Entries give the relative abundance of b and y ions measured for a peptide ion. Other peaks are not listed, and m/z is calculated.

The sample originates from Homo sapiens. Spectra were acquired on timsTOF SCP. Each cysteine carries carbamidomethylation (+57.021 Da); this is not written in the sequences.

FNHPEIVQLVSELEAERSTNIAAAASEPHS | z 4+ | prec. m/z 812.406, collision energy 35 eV
340.162,697 y3
469.204,575 y4
477.238,647 y10(2+)
539.788,862 b9(2+)
556.236,697 y5
584.783,712 y12(2+)
589.322,819 b10(2+)
627.273,518 y6
632.838,690 b11(2+)
698.310,999 y7
753.901,597 b13(2+)
769.348,992 y8
806.390,65 y16(2+)
837.425,589 b7
840.385,381 y9
853.941,481 b15(2+)
870.911,798 y17(2+)
918.462,755 b16(2+)
927.453,503 y18(2+)
965.484,654 b8
1040.029,654 b18(2+)
1078.568,532 b9
1090.553,575 b19(2+)
1147.574,446 b20(2+)
1204.116,589 b21(2+)

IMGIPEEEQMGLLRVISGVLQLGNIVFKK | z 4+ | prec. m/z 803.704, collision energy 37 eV
302.153,554 b3
415.237,702 b4
580.364,718 y10(2+)
770.375,406 b7
799.407,890 b14(2+)
805.493,999 y7

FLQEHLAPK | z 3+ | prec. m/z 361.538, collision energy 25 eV
244.166,144 y2
428.287,639 y4
468.269,999 y8(2+)
565.346,676 y5
694.388,597 y6
822.447,625 y7

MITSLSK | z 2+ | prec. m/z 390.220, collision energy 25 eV
234.145,949 y2
347.229,999 y3
434.261,524 y4
535.309,891 y5
648.393,250 y6

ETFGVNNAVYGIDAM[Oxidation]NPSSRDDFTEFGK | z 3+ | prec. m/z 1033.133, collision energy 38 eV
231.098,58 b2
435.187,762 b4
534.256,525 b5
648.299,403 b6
693.320,384 y12(2+)
728.361,365 y6
750.342,999 y13(2+)
833.379,653 b8
843.388,634 y7
859.378,525 y15(2+)
916.891,666 y16(2+)
932.447,359 b9
973.433,487 y17(2+)
1001.944,442 y18(2+)
1083.476,359 y19(2+)
1095.510,557 b10
1128.005,378 b21(2+)
1152.532,243 b11
1282.572,243 y23(2+)
1332.106,448 y24(2+)
1380.643,506 b13

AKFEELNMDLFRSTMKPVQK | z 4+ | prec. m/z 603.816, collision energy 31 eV
200.139,598 b2
275.171,462 y2
374.240,419 y3
471.293,629 y4
476.250,419 b4
599.388,438 y5
605.293,604 b5
611.342,598 y10(2+)
667.884,999 y11(2+)
718.377,197 b6
725.398,950 y12(2+)
730.428,228 y6
790.918,555 y13(2+)
791.390,740 b13(2+)
831.476,228 y7
832.420,542 b7
841.914,469 b14(2+)
847.939,444 y14(2+)
904.482,629 y15(2+)
907.434,814 b15(2+)
969.003,857 y16(2+)
971.482,123 b16(2+)
1033.524,629 y17(2+)
1078.487,271 b9

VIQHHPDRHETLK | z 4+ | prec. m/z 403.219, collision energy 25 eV
361.245,668 y3
392.227,779 y6(2+)
498.267,661 y8(2+)
566.797,999 y9(2+)
627.346,240 y5
635.326,720 y10(2+)
699.355,681 y11(2+)
783.447,357 y6
995.527,396 y8

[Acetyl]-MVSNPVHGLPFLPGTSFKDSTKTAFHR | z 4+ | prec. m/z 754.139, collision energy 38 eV
316.169,528 y5(2+)
432.705,999 b8(2+)
530.283,521 y4
611.308,496 b11(2+)
670.323,559 b6
716.376,855 b13(2+)
744.887,251 b14(2+)
840.429,553 y15(2+)
864.403,195 b8
896.971,597 y16(2+)
1062.533,515 y9
1077.538,534 b20(2+)
1221.609,597 b11